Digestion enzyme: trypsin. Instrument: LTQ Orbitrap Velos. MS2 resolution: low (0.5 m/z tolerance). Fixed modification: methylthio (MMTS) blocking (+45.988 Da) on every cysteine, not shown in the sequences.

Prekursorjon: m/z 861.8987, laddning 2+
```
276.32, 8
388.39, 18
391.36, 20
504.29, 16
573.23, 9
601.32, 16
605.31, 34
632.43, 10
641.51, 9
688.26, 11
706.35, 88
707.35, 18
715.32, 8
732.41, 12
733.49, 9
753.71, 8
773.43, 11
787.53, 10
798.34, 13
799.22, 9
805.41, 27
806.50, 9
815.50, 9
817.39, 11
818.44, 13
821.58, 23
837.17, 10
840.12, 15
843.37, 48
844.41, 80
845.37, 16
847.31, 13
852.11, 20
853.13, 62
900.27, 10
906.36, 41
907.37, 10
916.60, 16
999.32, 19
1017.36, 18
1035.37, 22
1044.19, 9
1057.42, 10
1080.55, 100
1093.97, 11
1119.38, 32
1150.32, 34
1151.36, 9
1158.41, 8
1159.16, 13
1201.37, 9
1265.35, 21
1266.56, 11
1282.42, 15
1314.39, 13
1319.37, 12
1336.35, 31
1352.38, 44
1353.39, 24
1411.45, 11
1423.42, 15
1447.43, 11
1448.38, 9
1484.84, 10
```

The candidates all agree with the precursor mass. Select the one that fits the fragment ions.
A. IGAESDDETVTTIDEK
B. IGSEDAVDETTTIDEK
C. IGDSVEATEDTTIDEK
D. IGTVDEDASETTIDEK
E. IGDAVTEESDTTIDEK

The answer is A. Compare the matched b and y ions: 16 for A, 14 for B, 11 for C, 9 for D and 10 for E.

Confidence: 99%
Marked peaks: y2 +EK at 276.32, y3 +D at 391.36, y4 +I at 504.29, y5 +T at 605.31, y6 +T at 706.35, y7 +V at 805.41, y8 +T at 906.36, y9 +E at 1035.37, y10 +D at 1150.32, y11 +D at 1265.35, y12 +S at 1352.38, b6 at 573.23, b7 +D at 688.26, b8 +E at 817.39, b10 +TV at 1017.36, b14 at 1447.43, b9-H2O at 900.27, b10-H2O at 999.32, b12-H2O at 1201.37, b13-H2O at 1314.39, prec-H2O++ at 853.13, y6 iso1 at 707.35, y7 iso1 at 806.50, y8 iso1 at 907.37, y10 iso1 at 1151.36, y12 iso1 at 1353.39, b14 iso1 at 1448.38